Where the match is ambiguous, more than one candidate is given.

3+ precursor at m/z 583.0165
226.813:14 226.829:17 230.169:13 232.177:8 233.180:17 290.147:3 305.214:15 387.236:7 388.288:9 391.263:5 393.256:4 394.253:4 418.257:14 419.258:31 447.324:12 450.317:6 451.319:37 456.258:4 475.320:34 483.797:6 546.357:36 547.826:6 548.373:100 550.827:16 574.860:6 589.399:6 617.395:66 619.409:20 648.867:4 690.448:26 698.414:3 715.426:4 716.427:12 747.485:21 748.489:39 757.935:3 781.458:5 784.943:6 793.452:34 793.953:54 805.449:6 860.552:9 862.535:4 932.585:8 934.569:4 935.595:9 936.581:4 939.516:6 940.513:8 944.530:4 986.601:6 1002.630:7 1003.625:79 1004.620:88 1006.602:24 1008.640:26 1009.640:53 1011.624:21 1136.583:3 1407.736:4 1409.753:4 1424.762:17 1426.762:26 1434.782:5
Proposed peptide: (tmtpro)-NK(tmtpro)DQAMK(tmtpro)
Posterior probability: 0.90
Elemental formula: C57[13C]21H134N14[15N]6O21S
Calculated mass: 1746.0280 Da
Precursor error: -0.2 ppm
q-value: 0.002
Order taken from the database: K2-D3, A5-M6
Matched peaks: 451.32 [y1]; 781.46 [y4]; 419.26 [b1]; 483.80 [b3^2+]; 547.83 [b4^2+]; 648.87 [b6^2+]; 391.26 [a1]; 305.21 [whole tag]

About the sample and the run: The protease here was trypsin. Instrument used: Orbitrap Fusion Lumos.